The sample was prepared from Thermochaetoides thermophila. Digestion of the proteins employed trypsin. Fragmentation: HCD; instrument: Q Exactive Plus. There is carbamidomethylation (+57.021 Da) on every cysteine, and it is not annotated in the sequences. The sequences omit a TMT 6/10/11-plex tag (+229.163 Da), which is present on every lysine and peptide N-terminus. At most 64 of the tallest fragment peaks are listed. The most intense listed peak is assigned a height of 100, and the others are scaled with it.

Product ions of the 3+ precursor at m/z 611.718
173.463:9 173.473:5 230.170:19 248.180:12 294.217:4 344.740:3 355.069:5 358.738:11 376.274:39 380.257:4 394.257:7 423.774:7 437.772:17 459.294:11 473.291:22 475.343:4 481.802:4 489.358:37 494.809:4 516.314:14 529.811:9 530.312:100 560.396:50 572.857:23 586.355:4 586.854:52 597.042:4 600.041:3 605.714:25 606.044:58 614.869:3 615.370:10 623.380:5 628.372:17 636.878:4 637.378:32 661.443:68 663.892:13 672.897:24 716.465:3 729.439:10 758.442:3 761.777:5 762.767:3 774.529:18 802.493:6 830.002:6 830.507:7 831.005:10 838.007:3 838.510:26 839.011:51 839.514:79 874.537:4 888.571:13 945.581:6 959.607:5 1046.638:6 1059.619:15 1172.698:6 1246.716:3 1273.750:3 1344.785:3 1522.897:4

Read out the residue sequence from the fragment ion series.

The neutral mass of the precursor (m/z 611.718, 3+) is 1832.132 Da.

y fragments, read from the C-terminus, starting with one water and one proton (19.018):
y1 376.274: +357.256 = K(+229.16)
y2 489.358: +113.084 = L/I
y3 560.396: +71.038 = A
y4 661.443: +101.047 = T
y5 774.529: +113.086 = L/I
y6 888.571: +114.042 = N
y7 959.607: +71.036 = A
y8 1046.638: +87.031 = S
y10 1246.716: +200.078 = a gap that fits A + E (order open)
How far from the last y ion to MH+? 586.42 = K(+229.16) with the terminal +229.16

The b ladder begins at 1.007 (a proton) and is read from the N-terminus:
b2 716.465: +715.458 = a gap that fits E + K(+229.16), after taking off the terminal +229.16 (order open)
b4 874.537: +158.072 = a gap that fits A + S, or G + T (order open)
b5 945.581: +71.044 = A
b6 1059.619: +114.038 = N
b7 1172.698: +113.079 = L/I
b8 1273.750: +101.052 = T
b9 1344.785: +71.035 = A
Difference between MH+ less water and the last b ion: 470.34 = a gap that fits K(+229.16) + L/I (order open)

The complement of y 1246.716 lies 129.03 from b 716.465: E
The complement of y 1046.638 lies 71.04 from b 716.465: A

The peptide KEASANLTALK is the match, with a theoretical mass of 1832.134 Da. The ladders do not distinguish L from I.

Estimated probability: 99%
What each peak is: y1 376.27 | y2 489.36 | y3 560.40 | y4 661.44 | y5 774.53 | y6 888.57 | y7 959.61 | y8 1046.64 | y10 1246.72 | b1²⁺ 294.22 | b2 716.47 | b2²⁺ 358.74 | b3²⁺ 394.26 | b4 874.54 | b4²⁺ 437.77 | b5 945.58 | b5²⁺ 473.29 | b6 1059.62 | b6²⁺ 530.31 | b7 1172.70 | b7²⁺ 586.85 | b8 1273.75 | b8²⁺ 637.38 | b9 1344.79 | b9²⁺ 672.90 | b10²⁺ 729.44 | b8-H2O²⁺ 628.37 | b9-H2O²⁺ 663.89 | precursor-H2O³⁺ 605.71 | precursor-NH3³⁺ 606.04 | whole tag 230.17